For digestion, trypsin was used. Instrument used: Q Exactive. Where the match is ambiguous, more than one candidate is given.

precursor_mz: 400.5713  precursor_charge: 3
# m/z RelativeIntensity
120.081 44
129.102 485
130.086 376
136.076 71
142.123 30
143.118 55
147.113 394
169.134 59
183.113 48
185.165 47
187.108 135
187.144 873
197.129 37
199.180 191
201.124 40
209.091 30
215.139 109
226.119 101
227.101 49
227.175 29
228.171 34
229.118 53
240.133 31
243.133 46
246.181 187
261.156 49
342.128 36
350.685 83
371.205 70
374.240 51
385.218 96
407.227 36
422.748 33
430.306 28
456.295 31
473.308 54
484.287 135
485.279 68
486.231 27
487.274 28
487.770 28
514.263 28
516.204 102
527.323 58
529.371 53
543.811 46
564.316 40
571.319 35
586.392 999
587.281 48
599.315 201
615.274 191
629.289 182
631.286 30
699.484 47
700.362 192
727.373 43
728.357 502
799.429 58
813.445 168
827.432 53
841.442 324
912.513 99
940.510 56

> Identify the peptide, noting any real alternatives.
ILEDRDVIVK
Conf.: 99%
Next best: none

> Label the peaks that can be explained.
ion	m/z
y1-18	129.10
y1-17	130.09
y1	147.11
a2	199.18
b2	227.18
y2-18	228.17
y2	246.18
int RDV	371.21
y7^2+	422.75
int RDVI	484.29
int DRDV	486.23
y8^2+	487.27
int LEDR	514.26
int EDRD	516.20
y9^2+	543.81
a7	813.45
b7	841.44

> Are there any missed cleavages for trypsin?
1; cleavage was missed after R5.

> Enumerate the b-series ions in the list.
b2 and b7.

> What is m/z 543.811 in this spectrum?
m/z 543.811 is labelled y9^2+, which refers to the last 9 residues (LEDRDVIVK), charge 2+.

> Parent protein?
Alcohol dehydrogenase-like N-terminal domain-containing protein (AA0117_g7013, A0A4Q4NDU8, Alternaria alternata), residues 62 to 71; the same sequence is also encoded elsewhere (other genes: 1).